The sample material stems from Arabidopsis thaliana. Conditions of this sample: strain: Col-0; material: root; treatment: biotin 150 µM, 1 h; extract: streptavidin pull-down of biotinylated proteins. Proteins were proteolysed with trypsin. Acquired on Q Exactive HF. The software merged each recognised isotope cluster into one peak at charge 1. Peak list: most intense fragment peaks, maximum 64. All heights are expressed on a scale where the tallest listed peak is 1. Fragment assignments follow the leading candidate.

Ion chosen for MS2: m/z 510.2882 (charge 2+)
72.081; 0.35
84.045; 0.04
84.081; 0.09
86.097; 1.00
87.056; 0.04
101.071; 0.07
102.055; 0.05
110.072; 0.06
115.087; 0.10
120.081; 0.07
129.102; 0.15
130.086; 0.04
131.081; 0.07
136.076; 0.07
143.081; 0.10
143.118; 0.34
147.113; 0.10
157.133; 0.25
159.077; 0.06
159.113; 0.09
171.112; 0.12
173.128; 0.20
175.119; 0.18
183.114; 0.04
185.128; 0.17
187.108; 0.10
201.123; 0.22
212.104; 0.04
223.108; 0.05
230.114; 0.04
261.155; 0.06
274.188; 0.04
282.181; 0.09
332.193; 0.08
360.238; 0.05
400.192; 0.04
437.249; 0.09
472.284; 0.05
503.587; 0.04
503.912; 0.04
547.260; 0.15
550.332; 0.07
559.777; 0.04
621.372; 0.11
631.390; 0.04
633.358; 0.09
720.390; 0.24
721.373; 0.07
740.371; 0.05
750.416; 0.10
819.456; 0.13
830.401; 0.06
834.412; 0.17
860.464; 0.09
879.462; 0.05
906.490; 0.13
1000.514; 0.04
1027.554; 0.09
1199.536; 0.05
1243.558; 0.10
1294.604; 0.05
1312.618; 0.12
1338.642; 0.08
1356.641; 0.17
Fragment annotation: 72.081: V immonium; 84.081: K-NH3 immonium; 86.097: L/I immonium; 129.102: y1-H2O; 130.086: y1-NH3; 147.113: y1; 173.128: a2; 183.114: b2-H2O; 187.108: y2-NH3; 201.123: b2; 261.155: y3; 282.181: b3-H2O; 332.193: y4; 633.358: y7; 720.390: y8; 819.456: y9; 906.490: y10
Proposed sequence: LSVSSTIAGGK
ID confidence: confident, 99%
Elemental formula: C43H78N12O16
Error: -3.9 ppm
Intensity explained: 43%
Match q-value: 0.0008
Measured neutral mass: 1018.562 Da